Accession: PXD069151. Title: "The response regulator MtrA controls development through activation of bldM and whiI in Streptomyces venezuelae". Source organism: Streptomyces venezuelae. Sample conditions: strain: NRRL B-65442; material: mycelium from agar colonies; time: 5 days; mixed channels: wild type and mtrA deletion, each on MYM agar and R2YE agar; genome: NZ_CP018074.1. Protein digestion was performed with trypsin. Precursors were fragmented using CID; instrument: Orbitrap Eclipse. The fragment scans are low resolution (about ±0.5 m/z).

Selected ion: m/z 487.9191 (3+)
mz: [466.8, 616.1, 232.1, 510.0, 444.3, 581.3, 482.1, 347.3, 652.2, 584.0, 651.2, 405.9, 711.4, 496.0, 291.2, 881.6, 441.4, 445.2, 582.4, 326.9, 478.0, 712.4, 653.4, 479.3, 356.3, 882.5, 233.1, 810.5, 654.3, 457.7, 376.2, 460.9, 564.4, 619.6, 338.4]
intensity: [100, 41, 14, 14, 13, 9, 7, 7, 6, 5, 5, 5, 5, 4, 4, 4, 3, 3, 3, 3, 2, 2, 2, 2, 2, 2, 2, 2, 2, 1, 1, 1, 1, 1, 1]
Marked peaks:
232.1,y2
291.2,y5++
326.9,y6++
347.3,y3
405.9,b5++
444.3,y4
445.2,y4 13C
482.1,precursor-H2O+++
510.0,b7++
581.3,y5
582.4,y5 13C
616.1,b9++
652.2,y6
711.4,b4
712.4,b4 13C
810.5,b5
881.6,b6
882.5,b6 13C
Leading candidate: [TMTpro]-GTTM[Oxidation]VAHPDGR
ID confidence: 99%
Other possibilities: none in contention
Calculated mass: 1460.7367 Da
Intensity explained: 51%
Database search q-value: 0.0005
Protein: MBL fold metallo-hydrolase (DEJ46_21495, A0A5P2AYX7)
Location: 167-177
Protein's organism: Streptomyces venezuelae
Order not fixed by the main ion series: G1-M4, G10-R11